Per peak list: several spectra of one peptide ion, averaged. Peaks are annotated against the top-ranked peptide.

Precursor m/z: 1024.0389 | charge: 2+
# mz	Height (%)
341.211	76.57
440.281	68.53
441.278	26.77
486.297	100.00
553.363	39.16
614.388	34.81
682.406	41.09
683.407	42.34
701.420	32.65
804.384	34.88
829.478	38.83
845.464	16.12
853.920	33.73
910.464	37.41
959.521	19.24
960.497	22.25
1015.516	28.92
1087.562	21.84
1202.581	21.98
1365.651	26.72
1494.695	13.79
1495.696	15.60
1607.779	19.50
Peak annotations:
486.297,y4
614.388,y5 +K
701.420,y6 +S
829.478,y7 +Q
1087.562,y9 +EE
1202.581,y10 +D
1365.651,y11 +Y
1494.695,y12 +E
1607.779,y13 +L
804.384,y13^2
853.920,y14^2 +V
910.464,y15^2 +L
341.211,b3 +NLL
440.281,b4 +V
553.363,b5 +L
682.406,b6 +E
845.464,b7 +Y
960.497,b8 +D
683.407,y6-H2O
1015.516,p-NH3^2
441.278,b4 M+1
1495.696,y12 M+1
Proposed sequence: NLLVLEYDEEQSKPITR
Conf.: 0.99
Next best: n/a
Molecular formula: C90H147N23O31; Share of listed intensity explained: 98%; Bond coverage: 11 of 16; Order not shown by the fragments: N1-L2, P14-R17

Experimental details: Origin (species): Zea mays. Frag. method: CID.